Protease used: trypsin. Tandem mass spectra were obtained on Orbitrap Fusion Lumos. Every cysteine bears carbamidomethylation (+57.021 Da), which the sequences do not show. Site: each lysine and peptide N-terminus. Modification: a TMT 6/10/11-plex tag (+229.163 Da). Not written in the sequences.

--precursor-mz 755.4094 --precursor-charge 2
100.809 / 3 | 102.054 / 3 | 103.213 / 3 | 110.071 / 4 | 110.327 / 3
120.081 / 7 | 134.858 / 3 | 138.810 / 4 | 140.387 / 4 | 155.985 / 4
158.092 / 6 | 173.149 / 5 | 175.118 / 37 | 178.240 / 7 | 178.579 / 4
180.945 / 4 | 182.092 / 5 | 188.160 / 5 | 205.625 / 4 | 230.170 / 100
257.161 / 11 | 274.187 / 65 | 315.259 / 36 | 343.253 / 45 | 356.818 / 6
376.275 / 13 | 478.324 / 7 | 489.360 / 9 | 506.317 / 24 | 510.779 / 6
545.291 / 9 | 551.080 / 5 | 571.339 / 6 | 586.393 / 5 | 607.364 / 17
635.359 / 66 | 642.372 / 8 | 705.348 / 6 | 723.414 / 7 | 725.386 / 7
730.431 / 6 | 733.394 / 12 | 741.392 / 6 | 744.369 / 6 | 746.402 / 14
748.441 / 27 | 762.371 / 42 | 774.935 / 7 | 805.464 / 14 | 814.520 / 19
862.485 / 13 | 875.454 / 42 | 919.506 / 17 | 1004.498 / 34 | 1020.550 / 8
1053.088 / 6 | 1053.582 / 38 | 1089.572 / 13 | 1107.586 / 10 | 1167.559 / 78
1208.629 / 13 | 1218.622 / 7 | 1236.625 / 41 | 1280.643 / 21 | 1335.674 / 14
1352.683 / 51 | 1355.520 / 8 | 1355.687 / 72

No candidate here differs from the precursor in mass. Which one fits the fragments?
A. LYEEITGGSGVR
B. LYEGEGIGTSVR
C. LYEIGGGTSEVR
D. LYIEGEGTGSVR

It's C: LYEIGGGTSEVR. How many b and y ions match? 11 for A, 10 for B, 17 for C and 12 for D.

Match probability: 0.99
Marked peaks: 175.118 y1 +R, 274.187 y2 +V, 705.348 y7, 762.371 y8 +G, 875.454 y9 +I, 1004.498 y10 +E, 1167.559 y11 +Y, 343.253 b1 +L, 506.317 b2 +Y, 635.359 b3 +E, 748.441 b4 +I, 805.464 b5 +G, 862.485 b6 +G, 919.506 b7 +G, 1020.550 b8 +T, 1107.586 b9 +S, 1236.625 b10 +E, 158.092 y1-NH3, 257.161 y2-NH3, 730.431 b4-H2O, 1089.572 b9-H2O, 1218.622 b10-H2O, 315.259 a1, 478.324 a2, 607.364 a3, 1208.629 a10, 746.402 prec-H2O^2, 102.054 imm E, 230.170 whole tag